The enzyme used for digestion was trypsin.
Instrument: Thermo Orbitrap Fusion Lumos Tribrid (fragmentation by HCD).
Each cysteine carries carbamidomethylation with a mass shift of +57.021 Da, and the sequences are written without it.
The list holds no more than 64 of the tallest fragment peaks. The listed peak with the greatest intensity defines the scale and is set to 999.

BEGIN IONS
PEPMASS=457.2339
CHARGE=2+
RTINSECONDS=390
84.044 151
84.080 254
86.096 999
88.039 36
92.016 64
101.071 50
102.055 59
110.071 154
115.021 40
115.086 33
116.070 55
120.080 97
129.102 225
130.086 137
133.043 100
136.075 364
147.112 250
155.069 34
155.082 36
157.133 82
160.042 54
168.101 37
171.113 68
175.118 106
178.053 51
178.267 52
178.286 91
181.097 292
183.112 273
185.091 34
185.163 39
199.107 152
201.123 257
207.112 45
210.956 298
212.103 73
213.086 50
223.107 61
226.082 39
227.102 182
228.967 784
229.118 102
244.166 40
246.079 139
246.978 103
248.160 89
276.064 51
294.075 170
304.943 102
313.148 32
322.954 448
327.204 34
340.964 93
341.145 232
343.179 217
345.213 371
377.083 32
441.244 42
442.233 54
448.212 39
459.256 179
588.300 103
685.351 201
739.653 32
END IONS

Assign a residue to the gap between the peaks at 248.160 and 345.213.
Gap of 97.053 observed, consistent with residue mass 97.053 for proline (P).

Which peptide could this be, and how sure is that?
LDPENPTK
Est. probability: 0.99

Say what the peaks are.
147.112 y1+ +K, 248.160 y2+ +T, 345.213 y3+ +P, 459.256 y4+ +N, 588.300 y5+ +E, 685.351 y6+ +P, 343.179 y6++, 229.118 b2+ +LD, 129.102 y1-H2O+, 130.086 y1-NH3+, 327.204 y3-H2O+, 441.244 y4-H2O+, 442.233 y4-NH3+, 201.123 a2+, 313.148 int. NPT, 341.145 int. PEN, 84.044 immonium E-H2O, 84.080 immonium K-NH3, 86.096 immonium L/I, 88.039 immonium D, 102.055 immonium E

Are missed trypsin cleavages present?
No, none.

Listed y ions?
y1, y2, y3, y4, y5 and y6.

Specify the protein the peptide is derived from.
Large ribosomal subunit protein uL22 (RPL17, P18621), residues 6 to 13.